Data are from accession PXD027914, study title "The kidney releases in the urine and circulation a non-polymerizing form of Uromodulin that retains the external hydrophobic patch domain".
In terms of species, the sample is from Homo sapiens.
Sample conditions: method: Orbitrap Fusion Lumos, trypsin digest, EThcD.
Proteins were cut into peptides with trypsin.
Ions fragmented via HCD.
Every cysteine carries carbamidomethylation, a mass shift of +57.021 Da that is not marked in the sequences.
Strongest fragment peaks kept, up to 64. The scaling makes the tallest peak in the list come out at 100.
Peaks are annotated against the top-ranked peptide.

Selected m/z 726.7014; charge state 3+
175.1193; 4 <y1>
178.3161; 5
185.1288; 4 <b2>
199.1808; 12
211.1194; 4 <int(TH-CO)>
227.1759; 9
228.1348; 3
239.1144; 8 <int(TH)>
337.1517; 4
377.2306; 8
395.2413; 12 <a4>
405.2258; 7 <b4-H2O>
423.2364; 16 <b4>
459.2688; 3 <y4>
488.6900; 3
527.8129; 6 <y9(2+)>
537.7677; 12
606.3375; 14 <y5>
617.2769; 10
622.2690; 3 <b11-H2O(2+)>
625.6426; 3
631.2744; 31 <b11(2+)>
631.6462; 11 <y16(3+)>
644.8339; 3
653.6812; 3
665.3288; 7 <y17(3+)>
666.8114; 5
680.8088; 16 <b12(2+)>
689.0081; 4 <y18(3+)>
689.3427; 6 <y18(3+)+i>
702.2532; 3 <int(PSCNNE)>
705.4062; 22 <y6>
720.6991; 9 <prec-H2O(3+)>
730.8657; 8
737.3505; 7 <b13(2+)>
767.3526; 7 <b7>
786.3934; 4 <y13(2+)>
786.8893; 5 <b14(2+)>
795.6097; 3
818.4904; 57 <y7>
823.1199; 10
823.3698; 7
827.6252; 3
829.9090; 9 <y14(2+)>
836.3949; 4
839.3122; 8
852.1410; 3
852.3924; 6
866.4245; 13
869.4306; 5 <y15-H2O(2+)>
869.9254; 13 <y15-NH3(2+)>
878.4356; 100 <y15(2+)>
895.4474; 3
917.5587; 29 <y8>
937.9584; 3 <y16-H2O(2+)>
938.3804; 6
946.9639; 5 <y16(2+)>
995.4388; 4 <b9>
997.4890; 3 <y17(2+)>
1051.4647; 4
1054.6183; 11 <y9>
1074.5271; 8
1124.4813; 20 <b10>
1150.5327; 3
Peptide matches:
* LATHPSCNNEHVIVFNGIR (0.99)
Modified residues: only the fixed ones; Elemental formula: C94H148N30O28S; Theoretical neutral mass: 2177.0800 Da; Matched intensity: 74%; Bonds covered: 15 of 18; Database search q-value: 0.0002; Protein: Cubilin (CUBN, O60494); Location: 2499-2517; Protein's organism: Homo sapiens